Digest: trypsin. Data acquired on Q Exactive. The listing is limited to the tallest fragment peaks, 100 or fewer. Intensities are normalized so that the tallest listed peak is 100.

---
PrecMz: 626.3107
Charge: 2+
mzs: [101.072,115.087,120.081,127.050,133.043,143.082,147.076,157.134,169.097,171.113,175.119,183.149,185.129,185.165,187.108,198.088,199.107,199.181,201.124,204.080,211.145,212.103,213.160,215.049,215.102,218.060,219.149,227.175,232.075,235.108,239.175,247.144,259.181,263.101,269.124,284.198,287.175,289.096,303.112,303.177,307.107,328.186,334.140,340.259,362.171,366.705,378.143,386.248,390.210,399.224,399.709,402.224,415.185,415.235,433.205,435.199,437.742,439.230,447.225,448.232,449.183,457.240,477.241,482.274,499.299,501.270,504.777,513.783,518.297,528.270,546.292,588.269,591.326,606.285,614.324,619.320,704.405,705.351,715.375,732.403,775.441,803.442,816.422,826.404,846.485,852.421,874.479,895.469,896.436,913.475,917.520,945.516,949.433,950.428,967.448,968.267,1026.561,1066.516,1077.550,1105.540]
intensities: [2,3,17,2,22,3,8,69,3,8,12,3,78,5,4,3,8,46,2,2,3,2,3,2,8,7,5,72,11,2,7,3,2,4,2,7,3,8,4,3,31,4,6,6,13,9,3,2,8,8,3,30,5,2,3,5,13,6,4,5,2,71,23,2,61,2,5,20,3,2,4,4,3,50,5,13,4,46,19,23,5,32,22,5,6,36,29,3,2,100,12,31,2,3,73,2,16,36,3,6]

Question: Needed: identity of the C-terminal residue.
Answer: Alanine, A.

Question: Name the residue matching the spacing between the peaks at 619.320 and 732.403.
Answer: Spacing 113.083 -> leucine or isoleucine (L/I), residue mass 113.084.

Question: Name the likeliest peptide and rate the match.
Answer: RYDALLAAAC(+57.02)GA
Probability correct: 99%

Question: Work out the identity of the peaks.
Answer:
mz,ion
803.44,b7
945.52,b9
307.11,y3
402.22,b7²⁺
874.48,b8
732.40,b6
133.04,imm. C(cam)
715.38,b6-NH3
437.74,b8²⁺
619.32,b5
917.52,a9
366.71,b6²⁺
147.08,y2
289.10,y3-H2O
846.49,a8
1105.54,b10
775.44,a7
435.20,b3
704.41,a6
1077.55,a10
591.33,a5
378.14,y4
449.18,y5

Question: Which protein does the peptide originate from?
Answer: 3-deoxy-D-manno-octulosonate 8-phosphate phosphatase KdsC (C7S16_2996, A0AAW9D494, Burkholderia thailandensis), residues 168 to 179.